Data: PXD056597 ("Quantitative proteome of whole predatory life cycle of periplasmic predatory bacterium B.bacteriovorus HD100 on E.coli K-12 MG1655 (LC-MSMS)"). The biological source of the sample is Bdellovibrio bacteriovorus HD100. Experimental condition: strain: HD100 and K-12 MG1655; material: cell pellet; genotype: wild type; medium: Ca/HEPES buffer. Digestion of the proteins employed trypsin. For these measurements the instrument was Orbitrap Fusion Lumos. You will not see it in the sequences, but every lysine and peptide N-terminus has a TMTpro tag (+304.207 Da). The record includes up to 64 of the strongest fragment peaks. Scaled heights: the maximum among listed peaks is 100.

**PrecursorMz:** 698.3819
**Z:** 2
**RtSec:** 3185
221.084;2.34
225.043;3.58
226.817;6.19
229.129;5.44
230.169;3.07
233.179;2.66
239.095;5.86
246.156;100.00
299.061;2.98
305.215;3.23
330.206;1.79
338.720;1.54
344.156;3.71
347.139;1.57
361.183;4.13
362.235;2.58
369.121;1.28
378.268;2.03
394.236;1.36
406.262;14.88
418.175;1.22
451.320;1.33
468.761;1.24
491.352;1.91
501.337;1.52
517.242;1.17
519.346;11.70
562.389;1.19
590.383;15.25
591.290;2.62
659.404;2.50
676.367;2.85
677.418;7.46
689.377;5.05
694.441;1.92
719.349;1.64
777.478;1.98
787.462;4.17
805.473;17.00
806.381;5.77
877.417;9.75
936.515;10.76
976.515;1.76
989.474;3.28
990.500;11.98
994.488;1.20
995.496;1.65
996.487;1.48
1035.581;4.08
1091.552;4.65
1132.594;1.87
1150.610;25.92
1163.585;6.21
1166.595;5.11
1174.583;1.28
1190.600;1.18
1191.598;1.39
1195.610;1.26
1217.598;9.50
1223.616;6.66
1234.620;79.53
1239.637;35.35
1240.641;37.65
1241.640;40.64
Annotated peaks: {"246.156": "y2", "361.183": "y3", "591.290": "y5", "719.349": "y6", "806.381": "y7", "877.417": "y8", "990.500": "y9", "406.262": "b1", "519.346": "b2", "590.383": "b3", "677.418": "b4", "805.473": "b5", "936.515": "b6", "1035.581": "b7", "1150.610": "b8", "229.129": "y2-NH3", "344.156": "y3-NH3", "501.337": "b2-H2O", "659.404": "b4-H2O", "787.462": "b5-H2O", "1132.594": "b8-H2O", "378.268": "a1", "491.352": "a2", "562.389": "a3", "777.478": "a5", "689.377": "precursor-H2O^2+", "347.139": "internal SQM", "418.175": "internal ASQM", "305.215": "tag ion"}
Assignment: TIASQMVDAR, confident
Chemical formula: C52[13C]7H103N15[15N]2O19S
Monoisotopic mass: 1394.7512 Da
Share of listed intensity explained: 50%
Measured neutral mass: 1394.749 Da